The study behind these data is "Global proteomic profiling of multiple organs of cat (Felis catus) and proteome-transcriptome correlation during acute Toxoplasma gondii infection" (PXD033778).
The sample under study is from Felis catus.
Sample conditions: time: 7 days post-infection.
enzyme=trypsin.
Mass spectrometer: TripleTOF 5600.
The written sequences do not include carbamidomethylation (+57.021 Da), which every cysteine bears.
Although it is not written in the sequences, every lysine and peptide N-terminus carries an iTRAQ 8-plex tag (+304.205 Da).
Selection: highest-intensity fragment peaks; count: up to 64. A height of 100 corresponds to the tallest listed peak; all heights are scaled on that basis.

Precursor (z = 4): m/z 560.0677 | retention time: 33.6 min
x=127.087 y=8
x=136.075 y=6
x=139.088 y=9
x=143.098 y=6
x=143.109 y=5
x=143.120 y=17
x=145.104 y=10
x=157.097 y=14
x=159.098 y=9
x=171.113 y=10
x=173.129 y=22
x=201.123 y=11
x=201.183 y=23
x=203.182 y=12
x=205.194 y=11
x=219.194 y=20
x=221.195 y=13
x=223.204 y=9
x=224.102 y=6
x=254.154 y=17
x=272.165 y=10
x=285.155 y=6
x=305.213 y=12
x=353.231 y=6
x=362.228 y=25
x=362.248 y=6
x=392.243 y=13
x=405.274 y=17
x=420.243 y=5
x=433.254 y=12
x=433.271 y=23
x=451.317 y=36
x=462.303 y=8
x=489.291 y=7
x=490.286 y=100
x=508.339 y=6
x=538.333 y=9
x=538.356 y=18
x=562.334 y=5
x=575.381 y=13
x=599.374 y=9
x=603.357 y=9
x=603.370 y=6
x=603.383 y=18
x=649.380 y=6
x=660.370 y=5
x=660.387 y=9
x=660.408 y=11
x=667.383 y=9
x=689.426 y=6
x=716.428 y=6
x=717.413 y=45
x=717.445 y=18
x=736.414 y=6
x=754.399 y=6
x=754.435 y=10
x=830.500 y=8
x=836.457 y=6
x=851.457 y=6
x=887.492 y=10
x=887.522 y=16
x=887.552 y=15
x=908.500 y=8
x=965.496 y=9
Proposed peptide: GAGIGGLGITVEGPSESK
Assignment confidence: confident, 99%
Modifications: only the fixed ones
Calculated monoisotopic mass: 2236.2524 Da
Precursor error: -4.8 ppm
Intensity explained: 53%
Bond coverage: 13 of 17
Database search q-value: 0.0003
From protein: Calponin-homology (CH) domain-containing protein (FLNB, A0ABI7YC43)
Precursor neutral mass: 2236.242 Da
Fragment assignments: 490.286 [b3], 717.413 [b6], 451.317 [y1], 362.228 [b1], 433.271 [b2], 173.129 [internal TV-CO], 538.356 [y2], 603.383 [b4], 405.274 [a2], 887.522 [b8], 575.381 [a4], 305.213 [intact tag], 201.123 [internal TV], 660.408 [b5], 754.435 [y4], 171.113 [internal GI], 667.383 [y3], 830.500 [b7], 462.303 [a3], 908.500 [y6], 285.155 [internal GIGG], 689.426 [a6], 649.380 [y3-H2O], 736.414 [y4-H2O]